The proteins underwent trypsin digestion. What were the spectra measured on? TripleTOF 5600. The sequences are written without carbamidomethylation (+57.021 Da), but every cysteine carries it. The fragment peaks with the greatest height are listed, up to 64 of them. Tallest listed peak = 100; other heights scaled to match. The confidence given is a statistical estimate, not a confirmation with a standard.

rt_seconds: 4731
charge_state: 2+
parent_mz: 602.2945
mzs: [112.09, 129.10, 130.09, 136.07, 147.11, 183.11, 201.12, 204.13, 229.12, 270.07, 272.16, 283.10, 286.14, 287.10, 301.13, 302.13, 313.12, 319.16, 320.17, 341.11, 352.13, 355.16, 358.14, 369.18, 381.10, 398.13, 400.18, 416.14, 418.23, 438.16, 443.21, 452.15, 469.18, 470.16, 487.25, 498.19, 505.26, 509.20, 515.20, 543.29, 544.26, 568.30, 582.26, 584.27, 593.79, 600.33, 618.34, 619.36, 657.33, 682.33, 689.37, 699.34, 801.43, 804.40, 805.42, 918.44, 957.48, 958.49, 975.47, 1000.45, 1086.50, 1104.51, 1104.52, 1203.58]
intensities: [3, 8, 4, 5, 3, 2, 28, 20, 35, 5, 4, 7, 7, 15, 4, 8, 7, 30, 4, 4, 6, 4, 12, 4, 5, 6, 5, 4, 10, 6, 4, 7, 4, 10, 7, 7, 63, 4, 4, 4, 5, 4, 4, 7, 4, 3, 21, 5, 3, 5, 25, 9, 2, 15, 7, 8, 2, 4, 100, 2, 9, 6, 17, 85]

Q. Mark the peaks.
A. 147.11 [y1 +K], 204.13 [y2 +G], 319.16 [y3 +D], 418.23 [y4 +V], 505.26 [y5 +S], 618.34 [y6 +I], 689.37 [y7 +A], 804.40 [y8 +D], 918.44 [y9 +N], 975.47 [y10 +G], 1104.52 [y11 +E], 229.12 [b2 +VE], 286.14 [b3 +G], 400.18 [b4 +N], 699.34 [b7 +DAI], 1000.45 [b10 +SVD], 129.10 [y1-H2O], 130.09 [y1-NH3], 302.13 [y3-NH3], 487.25 [y5-H2O], 600.33 [y6-H2O], 957.48 [y10-H2O], 1086.50 [y11-H2O], 498.19 [b5-NH3], 201.12 [a2], 593.79 [prec-NH3++], 1203.58 [prec], 272.16 [internal AIS], 287.10 [internal GND], 416.14 [internal EGND]

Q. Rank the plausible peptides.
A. VEGNDAISVDGK
Estimated probability: 99%

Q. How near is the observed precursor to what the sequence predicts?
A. theoretical_mz=602.2962; error=-2.9 ppm.

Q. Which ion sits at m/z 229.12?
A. Ion: b2. m/z: 229.12. Corresponds to the first 2 residues (VE), charge 1+.